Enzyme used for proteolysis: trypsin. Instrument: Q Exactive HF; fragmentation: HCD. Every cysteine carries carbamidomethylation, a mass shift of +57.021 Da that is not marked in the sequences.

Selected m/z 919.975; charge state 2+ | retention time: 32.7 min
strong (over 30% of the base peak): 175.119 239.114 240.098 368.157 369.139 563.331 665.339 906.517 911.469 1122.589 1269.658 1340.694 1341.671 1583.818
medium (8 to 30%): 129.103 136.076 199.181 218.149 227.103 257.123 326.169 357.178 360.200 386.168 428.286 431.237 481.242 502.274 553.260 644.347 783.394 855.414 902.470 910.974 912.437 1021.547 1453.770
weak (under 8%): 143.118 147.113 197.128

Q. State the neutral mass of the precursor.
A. M = (m/z − 1.00728) × 2 = 1837.935 Da.

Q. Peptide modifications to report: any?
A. None to report.

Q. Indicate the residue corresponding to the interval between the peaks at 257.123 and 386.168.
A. A residue mass of 129.043, that of glutamate (E), matches the observed gap of 129.045.

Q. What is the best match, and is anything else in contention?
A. QQEIAFTDKLYAANAR
Match probability: 99%
Runners-up: n/a

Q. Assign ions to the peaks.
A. 136.076 immonium Y, 175.119 y1, 239.114 b2-H2O, 240.098 b2-NH3, 257.123 b2, 360.200 y3, 368.157 b3-H2O, 369.139 b3-NH3, 386.168 b3, 431.237 y4, 481.242 b4-H2O, 502.274 y5, 553.260 b5-NH3, 665.339 y6, 783.394 y14-NH3++, 906.517 y8, 910.974 prec-H2O++, 911.469 prec-NH3++, 1021.547 y9, 1122.589 y10, 1269.658 y11, 1340.694 y12, 1453.770 y13

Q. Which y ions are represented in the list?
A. y1, y3, y4, y5, y6, y8, y9, y10, y11, y12 and y13.